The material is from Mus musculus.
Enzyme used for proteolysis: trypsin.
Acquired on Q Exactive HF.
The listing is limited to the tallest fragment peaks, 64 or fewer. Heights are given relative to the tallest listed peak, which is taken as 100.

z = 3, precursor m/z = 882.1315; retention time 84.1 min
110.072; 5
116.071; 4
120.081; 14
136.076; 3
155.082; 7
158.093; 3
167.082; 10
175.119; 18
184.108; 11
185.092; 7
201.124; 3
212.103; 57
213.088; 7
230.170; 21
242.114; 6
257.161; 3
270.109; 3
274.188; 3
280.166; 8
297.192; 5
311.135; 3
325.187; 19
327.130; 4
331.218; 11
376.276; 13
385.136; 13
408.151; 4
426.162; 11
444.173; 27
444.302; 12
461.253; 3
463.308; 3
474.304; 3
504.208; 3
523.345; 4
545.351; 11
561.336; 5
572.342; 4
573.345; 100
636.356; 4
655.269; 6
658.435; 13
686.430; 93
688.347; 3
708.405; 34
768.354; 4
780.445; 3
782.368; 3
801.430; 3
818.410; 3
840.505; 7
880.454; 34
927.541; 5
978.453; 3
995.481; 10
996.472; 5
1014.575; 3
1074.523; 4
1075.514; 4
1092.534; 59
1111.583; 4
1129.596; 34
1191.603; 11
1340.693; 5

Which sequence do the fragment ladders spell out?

For precursor m/z 882.1315 and charge 3+: neutral mass 2643.373 Da.

y series, C-terminal residue first, counted from water plus a proton (19.018):
y1 175.119: +156.101 = R
y2 274.188: +99.069 = V
y4 474.304: +200.116 = a gap that could be L/I + S, or T + V
y5 561.336: +87.032 = S
y6 708.405: +147.069 = F
y8 880.454: +172.049 = a gap that could be D + G
y9 995.481: +115.027 = D
y10 1092.534: +97.053 = P
y11 1191.603: +99.069 = V
Between the last y ion and the whole peptide (MH+): 1452.78 = residues left unassigned

b series, reading in from the N-terminus, initial value a proton (1.007):
b1 331.218: +330.211 = T with the terminal +229.16
b2 444.302: +113.084 = L/I
b3 573.345: +129.043 = E
b4 686.430: +113.085 = L/I
b6 840.505: +154.075 = a gap that could be G + P
b7 927.541: +87.036 = S
b8 1014.575: +87.034 = S
b9 1129.596: +115.021 = D
b11 1340.693: +211.097 = a gap that could be N + P

Across the two ladders, b 1340.693 to the complement of y 1191.603: 113.09 = L/I

Result: (+229.16)-TLEL[154.075]SSD[211.097]LVPD[172.049]FS[200.116]VR, incomplete where a mass is shown. L is written for L/I.

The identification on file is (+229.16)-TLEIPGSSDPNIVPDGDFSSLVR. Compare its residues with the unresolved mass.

- PG: calculated 154.074, observed 154.075
- PN: calculated 211.096, observed 211.097
- GD: calculated 172.048, observed 172.049
- SL: calculated 200.116, observed 200.116
Calculated mass 2643.359 Da; observed 2643.373 Da.

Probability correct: 99%
Peak identities: 120.081 [F immonium] | 155.082 [int. PG] | 158.093 [y1-NH3] | 175.119 [y1] | 184.108 [int. PN-CO] | 185.092 [int. DP-CO] | 201.124 [int. SL] | 212.103 [int. PN] | 213.088 [int. DP] | 230.170 [tag ion] | 242.114 [int. PGS] | 257.161 [y2-NH3] | 270.109 [int. PDG] | 274.188 [y2] | 325.187 [int. PNI] | 327.130 [int. DPN] | 331.218 [b1] | 385.136 [int. PDGD] | 444.173 [int. PGSSD] | 444.302 [b2] | 474.304 [y4] | 545.351 [a3] | 561.336 [y5] | 573.345 [b3] | 658.435 [a4] | 686.430 [b4] | 708.405 [y6] | 840.505 [b6] | 880.454 [y8] | 927.541 [b7] | 978.453 [y9-NH3] | 995.481 [y9] | 1014.575 [b8] | 1074.523 [y10-H2O] | 1075.514 [y10-NH3] | 1092.534 [y10] | 1111.583 [b9-H2O] | 1129.596 [b9] | 1191.603 [y11] | 1340.693 [b11]